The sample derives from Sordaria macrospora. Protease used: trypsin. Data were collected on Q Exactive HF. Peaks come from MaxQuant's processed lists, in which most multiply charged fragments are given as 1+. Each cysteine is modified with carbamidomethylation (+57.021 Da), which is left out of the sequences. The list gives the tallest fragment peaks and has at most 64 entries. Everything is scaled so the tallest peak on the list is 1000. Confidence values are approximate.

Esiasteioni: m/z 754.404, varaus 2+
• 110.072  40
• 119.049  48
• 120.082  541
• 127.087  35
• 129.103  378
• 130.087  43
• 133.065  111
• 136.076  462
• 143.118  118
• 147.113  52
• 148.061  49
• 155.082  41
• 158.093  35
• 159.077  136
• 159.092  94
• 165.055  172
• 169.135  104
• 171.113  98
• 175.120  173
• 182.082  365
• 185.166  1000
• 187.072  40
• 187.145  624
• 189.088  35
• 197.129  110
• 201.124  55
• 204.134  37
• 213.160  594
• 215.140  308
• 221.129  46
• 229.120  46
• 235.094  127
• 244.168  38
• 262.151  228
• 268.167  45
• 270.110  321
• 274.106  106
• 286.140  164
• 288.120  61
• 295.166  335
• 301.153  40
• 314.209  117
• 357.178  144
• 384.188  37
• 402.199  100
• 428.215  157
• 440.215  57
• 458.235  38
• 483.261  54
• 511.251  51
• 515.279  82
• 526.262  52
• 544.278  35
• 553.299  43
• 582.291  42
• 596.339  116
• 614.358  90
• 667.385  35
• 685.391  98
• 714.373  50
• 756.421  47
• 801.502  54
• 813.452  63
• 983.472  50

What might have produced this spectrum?
VITSGGVAAGLDATLY (confidence 0.99)

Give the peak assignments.
182.082 y1; 295.166 y2; 213.160 b2; 314.209 b3; 515.279 b6; 614.358 b7; 685.391 b8; 756.421 b9; 813.452 b10; 596.339 b7-H2O; 667.385 b8-H2O; 185.166 a2; 270.110 int DAT-H2O; 286.140 int GLD; 288.120 int DAT; 301.153 int SGGV; 357.178 int AGLD; 136.076 Y immonium

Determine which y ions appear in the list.
y1 and y2.

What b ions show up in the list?
b2, b3, b6, b7, b8, b9 and b10.

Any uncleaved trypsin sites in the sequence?
None present.